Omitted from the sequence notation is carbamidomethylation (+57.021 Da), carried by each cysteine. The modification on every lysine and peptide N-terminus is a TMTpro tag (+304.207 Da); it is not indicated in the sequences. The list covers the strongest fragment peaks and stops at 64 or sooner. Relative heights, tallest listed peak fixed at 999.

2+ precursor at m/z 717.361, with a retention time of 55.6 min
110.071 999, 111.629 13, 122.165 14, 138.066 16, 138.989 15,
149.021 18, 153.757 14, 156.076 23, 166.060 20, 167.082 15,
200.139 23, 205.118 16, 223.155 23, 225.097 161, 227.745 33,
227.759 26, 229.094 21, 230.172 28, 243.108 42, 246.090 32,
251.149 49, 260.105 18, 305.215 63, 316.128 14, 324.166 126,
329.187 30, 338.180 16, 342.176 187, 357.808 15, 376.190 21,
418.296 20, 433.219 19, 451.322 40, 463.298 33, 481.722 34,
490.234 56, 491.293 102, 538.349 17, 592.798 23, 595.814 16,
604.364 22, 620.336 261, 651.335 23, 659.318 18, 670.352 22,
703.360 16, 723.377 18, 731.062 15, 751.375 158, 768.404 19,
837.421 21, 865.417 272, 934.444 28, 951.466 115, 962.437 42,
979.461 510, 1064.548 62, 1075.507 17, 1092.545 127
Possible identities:
1. WEMNNIHSV, confident, 99%
Chemical formula: C57[13C]7H97N15[15N]2O18S
Calculated mass: 1432.7094 Da
Protein match: N-acetylgalactosaminyltransferase 7 (GALNT7, Q86SF2)
Organism: Homo sapiens
Precursor neutral mass: 1432.707 Da
Fragment annotation:
H immonium: 110.07
y2: 205.12
internal IH-CO: 223.16
internal HS: 225.10
internal NN: 229.09
internal MN: 246.09
internal IH: 251.15
intact tag: 305.22
y3-H2O: 324.17
internal IHS: 338.18
y3: 342.18
a1: 463.30
b1: 491.29
b2: 620.34
a3: 723.38
b3: 751.38
a4: 837.42
b4: 865.42
a5: 951.47
b5-NH3: 962.44
b5: 979.46
a6: 1064.55
b6: 1092.55

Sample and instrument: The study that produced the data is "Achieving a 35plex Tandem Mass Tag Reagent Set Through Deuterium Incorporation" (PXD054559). The biological source of the sample is Homo sapiens. Experimental condition: material: cells. The digesting enzyme was trypsin. The spectra were recorded with HCD fragmentation.